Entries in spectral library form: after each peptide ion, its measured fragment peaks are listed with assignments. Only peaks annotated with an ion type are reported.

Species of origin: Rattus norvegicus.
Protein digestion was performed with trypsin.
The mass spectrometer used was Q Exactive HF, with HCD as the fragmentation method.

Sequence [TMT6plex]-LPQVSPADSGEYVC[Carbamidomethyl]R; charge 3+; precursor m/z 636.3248
(102.056, 173) = immonium E|(136.076, 999) = immonium Y|(175.119, 216) = y1|(230.171, 576) = tag ion|
(284.124, 270) = internal PAD|(343.254, 468) = b1|(568.367, 871) = b3|(577.252, 156) = y10^2|
(597.286, 231) = y4|(667.438, 393) = b4|(726.327, 115) = y5|(754.465, 476) = b5|
(783.343, 235) = y6|(870.373, 346) = y7|(985.393, 349) = y8|(1056.444, 157) = y9|
(1153.493, 446) = y10
Match probability: 0.99

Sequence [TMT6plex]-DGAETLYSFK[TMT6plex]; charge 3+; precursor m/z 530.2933
(102.056, 212) = immonium E|(120.081, 273) = immonium F|(136.076, 999) = immonium Y|(223.108, 73) = internal YS-28|
(230.171, 385) = tag ion|(251.102, 56) = internal YS|(359.247, 46) = y1-17|(376.276, 935) = y1|
(473.252, 142) = b3|(523.345, 438) = y2|(574.307, 43) = a4|(602.299, 325) = b4|
(610.377, 747) = y3|(685.337, 359) = b5-18|(703.348, 681) = b5|(755.428, 56) = y4-18|
(773.440, 328) = y4|(788.434, 84) = a6|(798.418, 80) = b6-18|(816.432, 366) = b6
Match probability: 0.99

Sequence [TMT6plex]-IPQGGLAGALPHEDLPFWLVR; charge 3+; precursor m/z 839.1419
(110.072, 113) = immonium H|(120.081, 49) = immonium F|(159.092, 63) = immonium W|(175.119, 228) = y1|
(207.124, 203) = internal PH-28|(226.119, 76) = internal PQ|(230.171, 461) = tag ion|(235.120, 576) = internal PH|
(315.260, 355) = a1|(343.255, 868) = b1|(364.163, 106) = internal PHE|(387.272, 64) = y3|
(453.249, 49) = internal PQGGL|(479.190, 189) = internal PHED|(524.282, 62) = internal PQGGLA|(568.371, 80) = b3|
(592.274, 153) = internal PHEDL|(656.345, 339) = y10^2|(671.397, 81) = b12^2|(682.410, 397) = b5|
(695.869, 51) = y11-18^2|(696.375, 65) = y11-18^2 M+1|(704.874, 643) = y11^2|(735.919, 73) = b13^2|
(761.415, 56) = y12^2|(793.431, 186) = b14^2|(795.496, 222) = b6|(817.472, 644) = y6|
(833.470, 47) = precursor-17^3|(849.970, 78) = b15^2|(866.536, 106) = b7|(923.551, 272) = b8|
(930.560, 471) = y7|(966.595, 105) = a9|(994.591, 935) = b9|(1045.587, 351) = y8|
(1087.083, 259) = y20^2|(1107.675, 809) = b10|(1174.630, 552) = y9|(1311.684, 229) = y10|
(1408.740, 999) = y11|(1521.825, 69) = y12
Match probability: 0.99